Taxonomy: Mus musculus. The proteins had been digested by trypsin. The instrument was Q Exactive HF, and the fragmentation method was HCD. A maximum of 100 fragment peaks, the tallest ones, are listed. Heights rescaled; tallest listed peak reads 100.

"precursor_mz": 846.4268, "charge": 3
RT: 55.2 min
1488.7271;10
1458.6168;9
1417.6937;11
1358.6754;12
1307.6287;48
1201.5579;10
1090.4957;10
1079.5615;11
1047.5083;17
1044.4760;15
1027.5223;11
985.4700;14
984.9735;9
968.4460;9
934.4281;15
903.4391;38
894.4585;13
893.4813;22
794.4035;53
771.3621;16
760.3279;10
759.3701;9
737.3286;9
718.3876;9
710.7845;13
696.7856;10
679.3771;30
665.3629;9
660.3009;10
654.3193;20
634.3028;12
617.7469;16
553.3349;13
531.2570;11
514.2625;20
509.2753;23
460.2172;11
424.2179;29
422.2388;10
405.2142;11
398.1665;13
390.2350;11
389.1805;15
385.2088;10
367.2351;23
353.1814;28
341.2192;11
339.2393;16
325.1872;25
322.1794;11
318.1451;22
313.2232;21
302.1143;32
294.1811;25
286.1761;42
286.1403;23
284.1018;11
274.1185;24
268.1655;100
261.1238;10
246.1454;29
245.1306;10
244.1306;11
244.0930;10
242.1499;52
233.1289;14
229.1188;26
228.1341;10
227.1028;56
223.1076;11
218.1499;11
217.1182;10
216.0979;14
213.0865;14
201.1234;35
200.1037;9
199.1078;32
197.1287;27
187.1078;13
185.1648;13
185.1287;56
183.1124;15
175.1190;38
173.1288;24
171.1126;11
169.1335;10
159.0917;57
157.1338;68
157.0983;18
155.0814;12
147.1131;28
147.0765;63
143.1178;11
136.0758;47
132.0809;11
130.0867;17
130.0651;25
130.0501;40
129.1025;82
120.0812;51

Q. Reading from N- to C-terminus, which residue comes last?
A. Lysine (K)

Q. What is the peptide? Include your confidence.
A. ALGVEVYPGYAAAEVLYHEDGSVK
Confidence: near certain

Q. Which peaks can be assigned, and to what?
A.
| m/z | ion |
|---|---|
| 129.1025 | y1-H2O |
| 157.1338 | a2 |
| 185.1287 | b2 |
| 242.1499 | b3 |
| 136.0758 | Imm-Y |
| 903.4391 | y17^2 |
| 147.1131 | y1 |
| 286.1403 | int(GVE) |
| 318.1451 | int(YPG) |
| 313.2232 | a4 |
| 130.0867 | y1-NH3 |
| 1047.5083 | y9 |
| 771.3621 | y7 |
| 934.4281 | y8 |
| 389.1805 | int(PGYA) |
| 985.4700 | y18^2 13C |
| 187.1078 | y4-NH3^2 |
| 634.3028 | y6 |
| 390.2350 | y4 |
| 460.2172 | int(PGYAA) |
| 1417.6937 | y13 |
| 244.1306 | y5-H2O^2 |
| 341.2192 | b4 |
| 531.2570 | int(PGYAAA) |
| 1488.7271 | y14 |
| 385.2088 | int(GVEV) |
| 984.9735 | y18^2 |